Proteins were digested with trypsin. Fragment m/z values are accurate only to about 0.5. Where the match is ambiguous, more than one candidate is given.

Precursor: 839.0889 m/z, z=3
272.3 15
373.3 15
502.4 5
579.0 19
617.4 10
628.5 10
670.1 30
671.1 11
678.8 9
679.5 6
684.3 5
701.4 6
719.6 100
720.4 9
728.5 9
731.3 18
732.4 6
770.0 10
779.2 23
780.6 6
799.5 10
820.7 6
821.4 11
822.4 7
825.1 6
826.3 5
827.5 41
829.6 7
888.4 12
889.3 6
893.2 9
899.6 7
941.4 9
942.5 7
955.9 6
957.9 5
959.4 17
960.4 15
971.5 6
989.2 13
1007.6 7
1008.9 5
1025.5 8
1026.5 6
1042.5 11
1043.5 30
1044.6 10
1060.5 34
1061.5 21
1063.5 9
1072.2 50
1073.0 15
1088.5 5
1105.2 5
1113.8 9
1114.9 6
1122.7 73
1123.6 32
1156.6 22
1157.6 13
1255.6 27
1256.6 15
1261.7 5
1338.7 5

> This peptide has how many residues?
It has 23 residues.

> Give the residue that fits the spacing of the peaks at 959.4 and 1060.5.
Subtraction gives 101.1, which matches the residue mass of threonine (T) (101.0).

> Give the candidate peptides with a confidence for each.
TGEDNAIQTLIVTVTDLNDETPR
Estimated confidence: firm

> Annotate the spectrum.
* 272.3 = y2 +PR
* 373.3 = y3 +T
* 502.4 = y4 +E
* 731.3 = y6 +ND
* 959.4 = y8 +DL
* 1060.5 = y9 +T
* 701.4 = b7
* 1043.5 = b10 +QTL
* 1156.6 = b11 +I
* 579.0 = b11++
* 1255.6 = b12 +V
* 628.5 = b12++
* 678.8 = b13++ +T
* 728.5 = b14++ +V
* 779.2 = b15++ +T
* 893.2 = b17++ +DL
* 1007.6 = b19++ +ND
* 1072.2 = b20++ +E
* 1122.7 = b21++ +T
* 1042.5 = y9-H2O
* 684.3 = b7-NH3
* 1025.5 = b10-H2O
* 1338.7 = b13-H2O
* 670.1 = b13-H2O++
* 719.6 = b14-H2O++
* 770.0 = b15-H2O++
* 827.5 = b16-H2O++
* 732.4 = y6 13C
* 1044.6 = b10 13C
* 1061.5 = y9 13C
* 1157.6 = b11 13C
* 1256.6 = b12 13C

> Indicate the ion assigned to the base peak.
Ion b14-H2O++ is the peak at m/z 719.6: the first 14 residues (TGEDNAIQTLIVTV), charge 2+ after loss of water.